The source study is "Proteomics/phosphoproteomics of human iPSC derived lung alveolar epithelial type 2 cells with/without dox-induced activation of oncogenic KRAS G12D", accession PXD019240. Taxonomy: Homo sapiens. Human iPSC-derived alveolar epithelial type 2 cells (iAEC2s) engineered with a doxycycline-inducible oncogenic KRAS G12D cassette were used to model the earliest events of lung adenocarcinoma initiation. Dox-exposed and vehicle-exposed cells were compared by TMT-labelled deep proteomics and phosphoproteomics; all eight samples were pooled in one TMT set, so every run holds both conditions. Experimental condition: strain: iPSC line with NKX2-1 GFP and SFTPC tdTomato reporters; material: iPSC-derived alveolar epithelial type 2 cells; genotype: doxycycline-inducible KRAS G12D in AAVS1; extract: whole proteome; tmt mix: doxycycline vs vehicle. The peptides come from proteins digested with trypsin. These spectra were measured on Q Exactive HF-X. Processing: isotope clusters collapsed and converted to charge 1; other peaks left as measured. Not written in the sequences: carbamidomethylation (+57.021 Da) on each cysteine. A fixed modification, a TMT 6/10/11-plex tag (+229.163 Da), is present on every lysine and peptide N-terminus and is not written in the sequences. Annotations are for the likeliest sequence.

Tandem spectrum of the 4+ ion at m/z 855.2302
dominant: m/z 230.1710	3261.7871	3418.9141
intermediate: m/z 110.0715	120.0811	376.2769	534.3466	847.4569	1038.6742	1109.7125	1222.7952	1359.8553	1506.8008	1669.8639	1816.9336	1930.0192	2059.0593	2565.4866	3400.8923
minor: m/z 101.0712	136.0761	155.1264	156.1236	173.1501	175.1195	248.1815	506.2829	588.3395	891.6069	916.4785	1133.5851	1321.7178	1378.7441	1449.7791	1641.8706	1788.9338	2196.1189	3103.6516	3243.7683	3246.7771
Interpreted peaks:
| m/z | ion |
|---|---|
| 376.28 | y1+ |
| 534.35 | y3+ |
| 891.61 | y4+ |
| 1038.67 | y5+ |
| 1109.71 | y6+ |
| 1222.80 | y7+ |
| 1359.86 | y8+ |
| 506.28 | b2+ |
| 1321.72 | b7+ |
| 1378.74 | b8+ |
| 1449.78 | b9+ |
| 1506.80 | b10+ |
| 1669.86 | b11+ |
| 1816.93 | b12+ |
| 1930.02 | b13+ |
| 2059.06 | b14+ |
| 2196.12 | b15+ |
| 1641.87 | a11+ |
| 1788.93 | a12+ |
| 110.07 | imm. H |
| 120.08 | imm. F |
| 136.08 | imm. Y |
| 230.17 | cleaved tag |
Best candidate: FETEKNNGAGYFLEHLAFKGTK (confidence 99%)
Theoretical neutral mass: 3416.8904 Da | Backbone bonds with an ion: 15 of 21 | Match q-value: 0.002